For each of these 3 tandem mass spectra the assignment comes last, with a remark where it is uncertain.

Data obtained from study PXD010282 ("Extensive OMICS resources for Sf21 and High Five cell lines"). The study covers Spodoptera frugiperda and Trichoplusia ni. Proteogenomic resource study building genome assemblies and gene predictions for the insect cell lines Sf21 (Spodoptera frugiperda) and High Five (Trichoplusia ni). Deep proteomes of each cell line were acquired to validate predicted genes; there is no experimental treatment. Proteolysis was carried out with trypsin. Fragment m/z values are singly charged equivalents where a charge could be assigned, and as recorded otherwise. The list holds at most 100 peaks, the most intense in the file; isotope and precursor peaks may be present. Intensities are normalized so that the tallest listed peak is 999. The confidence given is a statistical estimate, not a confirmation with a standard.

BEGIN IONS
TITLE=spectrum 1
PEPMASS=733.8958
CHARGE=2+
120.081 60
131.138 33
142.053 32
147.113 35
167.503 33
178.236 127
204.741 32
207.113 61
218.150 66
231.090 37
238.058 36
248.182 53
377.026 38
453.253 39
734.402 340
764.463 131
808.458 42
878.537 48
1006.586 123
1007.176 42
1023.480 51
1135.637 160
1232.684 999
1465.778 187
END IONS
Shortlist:
1. FSPEELVAQLLAK and a sodium ion in place of a proton (+21.982 Da), position not fixed by the fragments [90%]
Fragment assignments:
- y_1, 147.113
- y_2, 218.150
- y_9, 1006.586
- y_10, 1135.637
- y_11, 1232.684
- b_9, 1023.480
- a_2, 207.113
- imm F, 120.081

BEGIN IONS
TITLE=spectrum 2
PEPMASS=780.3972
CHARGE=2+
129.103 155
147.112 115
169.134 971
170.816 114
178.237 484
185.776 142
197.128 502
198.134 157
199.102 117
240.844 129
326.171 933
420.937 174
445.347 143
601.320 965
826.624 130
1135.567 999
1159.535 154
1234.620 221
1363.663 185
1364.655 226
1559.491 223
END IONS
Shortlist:
1. PVEVYEELPDELK [90%]
Calculated monoisotopic mass: 1558.7767 Da
Cleavages seen: 4 of 12
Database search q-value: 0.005
Fragment assignments:
- y_1, 147.112
- y_5, 601.320
- y_10, 1234.620
- y_11, 1363.663
- b_2, 197.128
- b_3, 326.171
- y_1-H2O, 129.103
- a_2, 169.134
- b_2 M+1, 198.134

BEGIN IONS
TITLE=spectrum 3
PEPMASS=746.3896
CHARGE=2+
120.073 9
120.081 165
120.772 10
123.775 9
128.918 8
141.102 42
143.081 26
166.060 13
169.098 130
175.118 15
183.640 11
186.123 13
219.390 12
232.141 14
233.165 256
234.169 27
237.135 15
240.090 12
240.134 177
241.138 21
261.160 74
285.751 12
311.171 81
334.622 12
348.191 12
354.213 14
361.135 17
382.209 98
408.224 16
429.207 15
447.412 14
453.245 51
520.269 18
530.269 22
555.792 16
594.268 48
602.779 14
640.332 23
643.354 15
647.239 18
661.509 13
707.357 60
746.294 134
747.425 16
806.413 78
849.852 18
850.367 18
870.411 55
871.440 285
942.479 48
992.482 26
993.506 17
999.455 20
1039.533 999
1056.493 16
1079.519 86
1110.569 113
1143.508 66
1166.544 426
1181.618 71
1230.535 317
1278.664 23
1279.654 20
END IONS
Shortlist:
1. AAAPAAPAPTAAW[+15.9949]GPR [60%]
2. AAAPAAPAP[+15.9949]TAAWGPR [10%]
3. AAAPAAPAPTAAWGP[+15.9949]R [5%]
4. other [25%]
Localization is not certain.
Fragment assignments, assuming the first:
- y_1, 175.118
- y_8, 871.440
- y_9, 942.479
- y_10, 1039.533
- y_10^2, 520.269
- y_11, 1110.569
- y_11^2, 555.792
- y_13, 1278.664
- b_2, 143.081
- b_4, 311.171
- b_5, 382.209
- b_6, 453.245
- a_3, 186.123
- a_5, 354.213
- int AP-CO, 141.102
- int AP, 169.098
- int AAP, 240.134
- int PAAPA, 408.224
- int AAP M+1, 241.138